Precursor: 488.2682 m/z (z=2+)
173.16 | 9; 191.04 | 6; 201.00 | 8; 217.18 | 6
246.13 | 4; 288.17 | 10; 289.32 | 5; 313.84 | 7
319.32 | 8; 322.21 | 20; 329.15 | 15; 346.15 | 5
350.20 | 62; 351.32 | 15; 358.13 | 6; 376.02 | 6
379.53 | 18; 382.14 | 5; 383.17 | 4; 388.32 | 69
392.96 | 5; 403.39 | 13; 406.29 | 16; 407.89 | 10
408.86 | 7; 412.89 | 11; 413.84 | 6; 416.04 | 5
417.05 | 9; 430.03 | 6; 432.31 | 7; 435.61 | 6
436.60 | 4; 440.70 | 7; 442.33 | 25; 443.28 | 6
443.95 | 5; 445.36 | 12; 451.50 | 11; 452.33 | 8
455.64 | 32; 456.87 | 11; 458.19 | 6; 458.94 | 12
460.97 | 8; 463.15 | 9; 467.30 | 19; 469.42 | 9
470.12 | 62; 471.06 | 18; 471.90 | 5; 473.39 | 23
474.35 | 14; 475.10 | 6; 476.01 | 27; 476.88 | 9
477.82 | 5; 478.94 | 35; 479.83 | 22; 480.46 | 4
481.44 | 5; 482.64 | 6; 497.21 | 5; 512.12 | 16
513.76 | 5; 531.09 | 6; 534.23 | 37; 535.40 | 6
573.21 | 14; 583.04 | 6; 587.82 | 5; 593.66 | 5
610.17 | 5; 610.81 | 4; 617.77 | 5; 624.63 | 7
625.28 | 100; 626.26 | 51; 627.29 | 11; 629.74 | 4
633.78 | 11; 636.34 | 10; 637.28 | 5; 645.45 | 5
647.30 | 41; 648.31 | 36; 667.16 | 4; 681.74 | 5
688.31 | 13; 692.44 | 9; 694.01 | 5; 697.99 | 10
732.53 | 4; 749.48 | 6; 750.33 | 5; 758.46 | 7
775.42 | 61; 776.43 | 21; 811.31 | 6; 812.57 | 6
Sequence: SLQLMDLR (confidence 95%)
Modified residues: none
Monoisotopic mass: 974.5219 Da
Error: -0.1 ppm
Intensity explained: 27%
Observed mass: 974.522 Da
Peaks accounted for: a2 = 173.16, b2 = 201.00, y2 = 288.17, b3 = 329.15, y6^2+ = 388.32, b4 = 442.33, b4 13C = 443.28, p-18^2+ = 478.94, y4 = 534.23, y4 13C = 535.40, b5 = 573.21, y5 = 647.30, b6 = 688.31, y6 = 775.42, y6 13C = 776.43

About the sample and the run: Taxon: Ceratopteris richardii. Sample conditions: run type: fraction series; material: frond extract; extract: native extract, size exclusion chromatography. Digestion was done with trypsin. The mass spectrometer was Orbitrap Fusion. MS2 resolution: low (0.5 m/z tolerance).